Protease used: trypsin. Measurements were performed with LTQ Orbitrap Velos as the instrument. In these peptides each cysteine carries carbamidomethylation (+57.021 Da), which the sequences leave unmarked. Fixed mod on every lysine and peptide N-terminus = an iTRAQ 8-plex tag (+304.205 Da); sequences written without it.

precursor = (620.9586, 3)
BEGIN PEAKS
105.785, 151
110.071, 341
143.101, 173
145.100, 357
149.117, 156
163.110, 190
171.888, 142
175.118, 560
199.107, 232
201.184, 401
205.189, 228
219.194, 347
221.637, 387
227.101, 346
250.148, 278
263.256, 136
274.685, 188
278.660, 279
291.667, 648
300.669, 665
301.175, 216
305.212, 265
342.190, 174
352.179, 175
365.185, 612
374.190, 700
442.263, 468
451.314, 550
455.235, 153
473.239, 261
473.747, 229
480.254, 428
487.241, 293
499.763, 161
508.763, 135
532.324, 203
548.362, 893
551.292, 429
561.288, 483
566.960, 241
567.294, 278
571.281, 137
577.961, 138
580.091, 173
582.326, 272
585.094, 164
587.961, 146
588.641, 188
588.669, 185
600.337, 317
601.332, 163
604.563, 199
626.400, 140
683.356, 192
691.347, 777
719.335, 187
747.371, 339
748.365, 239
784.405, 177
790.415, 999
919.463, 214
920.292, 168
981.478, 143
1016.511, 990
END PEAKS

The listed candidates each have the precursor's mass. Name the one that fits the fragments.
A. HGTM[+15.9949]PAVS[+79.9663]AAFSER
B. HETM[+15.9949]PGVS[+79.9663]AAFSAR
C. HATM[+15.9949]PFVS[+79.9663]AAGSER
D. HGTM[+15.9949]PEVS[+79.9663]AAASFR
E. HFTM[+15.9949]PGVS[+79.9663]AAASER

The peptide is HGTM[+15.9949]PEVS[+79.9663]AAASFR (D).

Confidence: 0.99
Assigned peaks:
imm. H: 110.071
y1: 175.118
internal-PE-CO: 199.107
b1^2+: 221.637
internal-PE: 227.101
b2^2+: 250.148
b3-H2O^2+: 291.667
b3^2+: 300.669
cleaved tag: 305.212
b4-H2O^2+: 365.185
b4^2+: 374.190
b1: 442.263
y4: 480.254
b6^2+: 487.241
y10-H3PO4^2+: 508.763
y5: 551.292
b8-H3PO4^2+: 571.281
b3-H2O: 582.326
b3: 600.337
y7-H3PO4: 691.347
b4: 747.371
y8-H3PO4: 790.415
y9-H3PO4: 919.463
y10-H3PO4: 1016.511